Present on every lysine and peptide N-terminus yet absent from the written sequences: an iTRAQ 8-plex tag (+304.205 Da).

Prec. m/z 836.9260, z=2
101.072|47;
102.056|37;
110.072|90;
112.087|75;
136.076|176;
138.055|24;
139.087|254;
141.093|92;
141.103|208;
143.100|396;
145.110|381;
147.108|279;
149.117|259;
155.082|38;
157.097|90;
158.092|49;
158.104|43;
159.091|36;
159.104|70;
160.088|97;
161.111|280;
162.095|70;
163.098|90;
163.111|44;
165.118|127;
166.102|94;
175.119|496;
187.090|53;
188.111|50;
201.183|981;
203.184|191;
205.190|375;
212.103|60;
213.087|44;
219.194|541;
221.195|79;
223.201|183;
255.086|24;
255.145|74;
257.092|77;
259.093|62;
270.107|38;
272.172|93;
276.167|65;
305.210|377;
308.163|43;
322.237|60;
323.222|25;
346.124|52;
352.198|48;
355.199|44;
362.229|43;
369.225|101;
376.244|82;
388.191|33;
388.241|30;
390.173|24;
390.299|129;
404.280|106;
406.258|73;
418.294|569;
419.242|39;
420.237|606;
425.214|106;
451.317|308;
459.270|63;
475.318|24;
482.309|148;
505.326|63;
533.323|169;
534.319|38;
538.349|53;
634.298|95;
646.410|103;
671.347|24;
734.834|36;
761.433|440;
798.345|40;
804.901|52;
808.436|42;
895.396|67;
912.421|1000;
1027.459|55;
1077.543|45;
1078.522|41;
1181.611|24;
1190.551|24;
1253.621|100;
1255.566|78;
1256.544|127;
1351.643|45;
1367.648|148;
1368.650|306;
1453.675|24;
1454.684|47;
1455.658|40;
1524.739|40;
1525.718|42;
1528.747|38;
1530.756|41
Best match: DLLDPNFESYR - 0.99
Modified residues: only the fixed ones | Molecular formula: C68[13C]7H113N18[15N]O24 | Precursor error: -2.2 ppm | Matched intensity: 29% | Bonds covered: 6 of 10 | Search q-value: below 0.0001 | Protein: NudC domain containing 1 (A0A3Q1FQY6) | Location: 13-23 | Measured neutral mass: 1671.837 Da
Interpreted peaks:
102.056,Imm-E
112.087,Imm-R-NH3
136.076,Imm-Y
158.092,y_1-NH3
175.119,y_1
305.210,cleaved tag
420.237,b_1
425.214,y_3
505.326,a_2
533.323,b_2
646.410,b_3
761.433,b_4
798.345,y_6-NH3
895.396,y_7-NH3
912.421,y_7
1027.459,y_8
1253.621,y_10

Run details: The analysed material came from Acanthochromis polyacanthus. The study examines how elevated CO2 (short-term, long-term developmental and inter-generational exposure) affects the brain proteome of 5-week-old juvenile spiny damselfish whose parents were either behaviourally sensitive or tolerant to elevated CO2. Pools of three brains per treatment and parental phenotype were labelled with iTRAQ 8-plex, giving two experiments (two family lines) each mixing four CO2 treatments for two parental phenotypes. Experimental condition: material: whole brain; time: juvenile, 5 weeks old; extract: protein, tryptic peptides, SCX fractionated; mixed channels: control and elevated CO2 (short-term, long-term, inter-generational) for sensitive and tolerant parental phenotypes. Enzyme: trypsin. The instrument used was Q Exactive HF.